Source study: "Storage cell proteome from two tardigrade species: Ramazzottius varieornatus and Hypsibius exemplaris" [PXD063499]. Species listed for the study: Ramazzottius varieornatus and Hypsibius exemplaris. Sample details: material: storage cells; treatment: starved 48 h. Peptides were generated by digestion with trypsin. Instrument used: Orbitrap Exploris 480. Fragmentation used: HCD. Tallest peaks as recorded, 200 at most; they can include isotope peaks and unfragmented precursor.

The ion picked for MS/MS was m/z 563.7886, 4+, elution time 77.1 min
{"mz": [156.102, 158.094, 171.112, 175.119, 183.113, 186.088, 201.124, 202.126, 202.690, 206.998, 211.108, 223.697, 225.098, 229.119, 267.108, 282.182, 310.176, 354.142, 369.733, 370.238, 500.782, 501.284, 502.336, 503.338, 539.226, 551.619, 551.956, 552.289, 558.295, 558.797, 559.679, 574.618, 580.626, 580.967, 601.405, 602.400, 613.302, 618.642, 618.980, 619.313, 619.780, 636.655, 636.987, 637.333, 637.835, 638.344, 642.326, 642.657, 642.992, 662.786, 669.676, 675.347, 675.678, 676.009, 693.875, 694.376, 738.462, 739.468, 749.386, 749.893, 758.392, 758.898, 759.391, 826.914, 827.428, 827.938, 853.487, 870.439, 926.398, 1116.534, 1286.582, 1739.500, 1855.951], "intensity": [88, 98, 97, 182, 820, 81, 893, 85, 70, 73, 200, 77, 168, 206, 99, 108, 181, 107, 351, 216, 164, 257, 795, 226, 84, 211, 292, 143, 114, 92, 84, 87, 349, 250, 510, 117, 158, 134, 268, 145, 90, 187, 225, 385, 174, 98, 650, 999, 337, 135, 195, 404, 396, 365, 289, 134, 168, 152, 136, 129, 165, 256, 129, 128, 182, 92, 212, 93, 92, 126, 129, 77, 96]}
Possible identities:
1. EVVANSHELGTDFDHVTILR: near certain
Modified residues: none; Monoisotopic mass: 2251.1233 Da; Cleavages seen: 15 of 19; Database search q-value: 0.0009; Order taken from the database: E1-V2, G10-T11, T17-L19
Peak identities: y1-NH3 (158.094); VA internal (171.112); y1 (175.119); AN internal (186.088); a2 (201.124); a2 13C (202.126); b2-H2O (211.108); SH internal (225.098); b2 (229.119); HE internal (267.108); b3-H2O (310.176); SHE internal (354.142); y6++ (369.733); y6++ 13C (370.238); y8++ (500.782); y4 (502.336); y4 13C (503.338); y14+++ (551.619); y14+++ 13C (551.956); y14+++ 13C2 (552.289); y9++ (558.295); y9++ 13C (558.797); y15+++ (580.626); y5 (601.405); y16+++ (618.642); y16+++ 13C (618.980); y16+++ 13C2 (619.313); y11++ (637.333); y11++ 13C (637.835); y17+++ (642.326); y17+++ 13C (642.657); y17+++ 13C2 (642.992); y18+++ (675.347); y18+++ 13C (675.678); y18+++ 13C2 (676.009); y12++ (693.875); y12++ 13C (694.376); y6 (738.462); y6 13C (739.468); y13-H2O++ (749.386); y13-H2O++ 13C (749.893); y13++ (758.392); y13++ 13C (758.898); y14++ (826.914); y7 (853.487); y15++ (870.439)